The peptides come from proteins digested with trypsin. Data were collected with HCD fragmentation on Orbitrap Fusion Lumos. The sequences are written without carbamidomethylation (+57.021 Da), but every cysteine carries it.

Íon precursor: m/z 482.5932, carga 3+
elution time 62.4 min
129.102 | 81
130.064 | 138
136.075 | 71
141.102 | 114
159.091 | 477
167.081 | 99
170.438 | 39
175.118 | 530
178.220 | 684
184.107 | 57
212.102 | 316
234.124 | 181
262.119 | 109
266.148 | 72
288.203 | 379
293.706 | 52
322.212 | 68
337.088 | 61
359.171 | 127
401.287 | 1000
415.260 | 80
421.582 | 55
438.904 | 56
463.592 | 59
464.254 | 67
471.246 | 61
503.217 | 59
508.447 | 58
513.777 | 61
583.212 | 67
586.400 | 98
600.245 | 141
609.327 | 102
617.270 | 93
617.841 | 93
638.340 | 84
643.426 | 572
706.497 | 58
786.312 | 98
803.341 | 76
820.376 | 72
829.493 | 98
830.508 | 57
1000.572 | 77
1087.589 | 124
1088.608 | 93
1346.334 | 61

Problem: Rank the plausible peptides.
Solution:
1. PNFSGNWK[GG]IIR, 0.99

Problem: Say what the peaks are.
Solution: 159.09 = imm W, 175.12 = y1, 184.11 = a2, 212.10 = b2, 234.12 = internal NF-28, 262.12 = internal NF, 288.20 = y2, 322.21 = y4(2+), 359.17 = b3, 401.29 = y3, 415.26 = y5(2+), 503.22 = b5, 600.25 = b6-17, 609.33 = y9-17(2+), 617.27 = b6, 617.84 = y9(2+), 643.43 = y4, 786.31 = b7-17, 803.34 = b7, 829.49 = y5, 1000.57 = y7, 1087.59 = y8